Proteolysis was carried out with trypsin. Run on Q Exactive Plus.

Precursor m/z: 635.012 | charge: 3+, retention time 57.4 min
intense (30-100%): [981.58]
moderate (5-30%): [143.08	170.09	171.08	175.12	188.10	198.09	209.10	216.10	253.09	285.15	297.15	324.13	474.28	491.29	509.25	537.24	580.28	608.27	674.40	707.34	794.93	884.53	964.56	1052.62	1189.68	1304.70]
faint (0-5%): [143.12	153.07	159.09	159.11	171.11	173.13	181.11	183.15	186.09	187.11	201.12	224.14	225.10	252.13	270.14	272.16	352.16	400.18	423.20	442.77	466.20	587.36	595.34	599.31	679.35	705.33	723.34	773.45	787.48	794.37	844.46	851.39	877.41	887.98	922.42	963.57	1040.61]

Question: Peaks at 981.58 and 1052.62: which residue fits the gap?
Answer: The two peaks differ by 71.04; this matches alanine (A), residue mass 71.04.

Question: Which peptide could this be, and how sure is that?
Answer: (cam)-ASVANVDHAPPLSIWLR
Conf.: highly likely

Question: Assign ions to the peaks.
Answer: y1 = 175.12; y3 = 474.28; y4 = 587.36; y5 = 674.40; y6 = 787.48; y7 = 884.53; y7++ = 442.77; y8 = 981.58; y8++ = 491.29; y9 = 1052.62; y10 = 1189.68; y10++ = 595.34; y11 = 1304.70; y14++ = 794.93; y15++ = 844.46; y16++ = 887.98; b2 = 216.10; b6 = 599.31; b8 = 851.39; y8-H2O = 963.57; y8-NH3 = 964.56; b2-H2O = 198.09; b3-H2O = 297.15; a2 = 188.10; int. VA-CO = 143.12; int. SV-CO = 159.11; int. VA = 171.11; int. LS-CO = 173.13; int. HA-CO = 181.11; int. AN = 186.09; int. SV = 187.11; int. LS = 201.12; int. HA = 209.10; int. DH-CO = 225.10; int. DH = 253.09; int. VAN = 285.15; int. DHA = 324.13; int. VDH = 352.16; int. ANVD = 400.18; int. VDHA = 423.20; int. NVDH = 466.20; immonium W = 159.09